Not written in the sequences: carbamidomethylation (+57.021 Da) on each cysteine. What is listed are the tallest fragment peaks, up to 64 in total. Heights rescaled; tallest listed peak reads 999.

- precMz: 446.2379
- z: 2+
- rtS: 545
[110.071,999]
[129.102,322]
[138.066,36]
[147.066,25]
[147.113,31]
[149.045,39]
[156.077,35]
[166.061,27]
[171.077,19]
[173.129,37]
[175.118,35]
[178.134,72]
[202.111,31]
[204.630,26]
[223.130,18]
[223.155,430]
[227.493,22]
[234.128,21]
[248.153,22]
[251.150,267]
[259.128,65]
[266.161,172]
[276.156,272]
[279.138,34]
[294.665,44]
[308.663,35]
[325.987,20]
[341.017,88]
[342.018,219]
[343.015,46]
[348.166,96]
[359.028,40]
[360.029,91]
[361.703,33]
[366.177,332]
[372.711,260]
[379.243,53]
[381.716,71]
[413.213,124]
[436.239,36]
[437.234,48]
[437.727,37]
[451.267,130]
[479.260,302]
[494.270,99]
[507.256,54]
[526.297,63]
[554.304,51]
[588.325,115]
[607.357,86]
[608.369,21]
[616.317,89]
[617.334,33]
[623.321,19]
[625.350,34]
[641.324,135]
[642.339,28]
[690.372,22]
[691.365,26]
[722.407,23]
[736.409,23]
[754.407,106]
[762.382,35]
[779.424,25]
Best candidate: HIDIHKE (confident)
Formula: C39H62N12O12
Calculated monoisotopic mass: 890.4610 Da
Backbone bonds with an ion: 6 of 6
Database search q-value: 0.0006
Source protein: Protein S100-A12 (S100A12, P79105)
Species: Bos taurus
Specificity: one end was not made by the enzyme
Residues whose order the peaks leave open: none
Ion assignments: {"276.16": "y2 +KE", "413.21": "y3 +H", "526.30": "y4 +I", "641.32": "y5 +D", "754.41": "y6 +I", "251.15": "b2 +HI", "366.18": "b3 +D", "479.26": "b4 +I", "616.32": "b5 +H", "308.66": "b5++", "372.71": "b6++ +K", "259.13": "y2-NH3", "348.17": "b3-H2O", "223.16": "a2", "451.27": "a4", "588.33": "a5", "437.23": "p-H2O++", "437.73": "p-NH3++", "266.16": "HK internal", "379.24": "IHK internal", "494.27": "DIHK internal", "110.07": "imm. H"}

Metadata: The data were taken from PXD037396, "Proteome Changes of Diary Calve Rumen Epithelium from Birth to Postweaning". Source organism: Bos taurus. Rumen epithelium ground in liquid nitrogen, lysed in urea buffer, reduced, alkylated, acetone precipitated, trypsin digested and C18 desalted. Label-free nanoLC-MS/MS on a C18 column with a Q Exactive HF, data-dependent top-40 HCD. Sample conditions: strain: Holstein; material: rumen epithelium. Proteolysis was carried out with trypsin. MS instrument: Q Exactive HF | fragmentation: HCD.